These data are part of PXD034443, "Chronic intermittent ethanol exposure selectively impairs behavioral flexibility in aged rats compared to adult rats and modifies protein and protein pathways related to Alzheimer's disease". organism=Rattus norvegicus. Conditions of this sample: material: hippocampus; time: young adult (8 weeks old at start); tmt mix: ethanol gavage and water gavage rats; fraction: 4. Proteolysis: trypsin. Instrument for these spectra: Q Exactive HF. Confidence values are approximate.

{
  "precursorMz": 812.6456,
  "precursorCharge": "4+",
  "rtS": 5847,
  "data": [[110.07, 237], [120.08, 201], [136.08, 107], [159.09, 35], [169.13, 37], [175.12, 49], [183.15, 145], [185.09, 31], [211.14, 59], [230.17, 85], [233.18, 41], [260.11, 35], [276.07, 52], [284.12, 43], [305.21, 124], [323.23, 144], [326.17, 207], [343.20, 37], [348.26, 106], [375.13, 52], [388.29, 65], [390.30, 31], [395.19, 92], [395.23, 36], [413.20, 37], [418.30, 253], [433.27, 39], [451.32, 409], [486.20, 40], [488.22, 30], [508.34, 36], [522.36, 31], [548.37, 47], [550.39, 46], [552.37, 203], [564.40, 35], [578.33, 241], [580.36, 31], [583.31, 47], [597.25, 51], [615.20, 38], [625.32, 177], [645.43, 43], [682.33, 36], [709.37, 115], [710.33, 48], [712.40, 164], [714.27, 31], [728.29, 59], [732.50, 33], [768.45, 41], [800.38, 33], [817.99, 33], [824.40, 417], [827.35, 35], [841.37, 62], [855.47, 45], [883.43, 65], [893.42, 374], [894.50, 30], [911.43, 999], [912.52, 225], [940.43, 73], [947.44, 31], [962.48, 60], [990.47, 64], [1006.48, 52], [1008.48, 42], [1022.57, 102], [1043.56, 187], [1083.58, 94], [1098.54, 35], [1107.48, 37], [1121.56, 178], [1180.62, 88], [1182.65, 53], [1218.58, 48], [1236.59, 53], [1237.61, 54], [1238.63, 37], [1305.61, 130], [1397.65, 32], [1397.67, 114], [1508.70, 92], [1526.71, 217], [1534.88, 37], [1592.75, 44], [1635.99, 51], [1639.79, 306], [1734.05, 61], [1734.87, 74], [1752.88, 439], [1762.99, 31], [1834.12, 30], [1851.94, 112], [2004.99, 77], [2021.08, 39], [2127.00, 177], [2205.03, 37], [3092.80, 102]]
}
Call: (tmtpro)-IC(cam)MDSPIDC(cam)VLLEC(cam)GHMVTC(cam)TK(tmtpro) (99%)
Modified residues: a TMTpro tag on the N-terminus, carbamidomethylation on C2, carbamidomethylation on C9, carbamidomethylation on C14, carbamidomethylation on C20 and a TMTpro tag on K22
Formula: C123[13C]14H229N31[15N]4O42S6
Calculated mass: 3246.5535 Da
Precursor mass error: -0.1 ppm
Backbone bonds with an ion: 19 of 21
Measured neutral mass: 3246.553 Da
Order taken from the database: C14-G15, V18-T19
Annotated peaks: 110.07 -> immonium H | 183.15 -> int(PI-CO) | 185.09 -> int(SP) | 211.14 -> int(PI) | 260.11 -> int(C(cam)V) | 276.07 -> int(DC(cam)) | 305.21 -> intact tag | 326.17 -> int(PID) | 375.13 -> int(DC(cam)V) | 390.30 -> a_1 | 413.20 -> int(DSPI) | 418.30 -> b_1 | 451.32 -> y_1 | 486.20 -> int(PIDC(cam)) | 488.22 -> int(IDC(cam)V) | 552.37 -> y_2 | 578.33 -> b_2 | 709.37 -> b_3 | 712.40 -> y_3 | 824.40 -> b_4 | 883.43 -> a_5 | 893.42 -> b_5-H2O | 894.50 -> y_5-H2O | 911.43 -> b_5 | 912.52 -> y_5 | 990.47 -> b_6-H2O | 1008.48 -> b_6 | 1043.56 -> y_6 | 1121.56 -> b_7 | 1180.62 -> y_7 | 1218.58 -> b_8-H2O | 1236.59 -> b_8 | 1397.67 -> y_9 | 1508.70 -> y_10-H2O | 1526.71 -> y_10 | 1639.79 -> y_11 | 1734.87 -> y_12-H2O | 1752.88 -> y_12 | 1851.94 -> y_13 | 2127.00 -> y_15 | 2205.03 -> b_16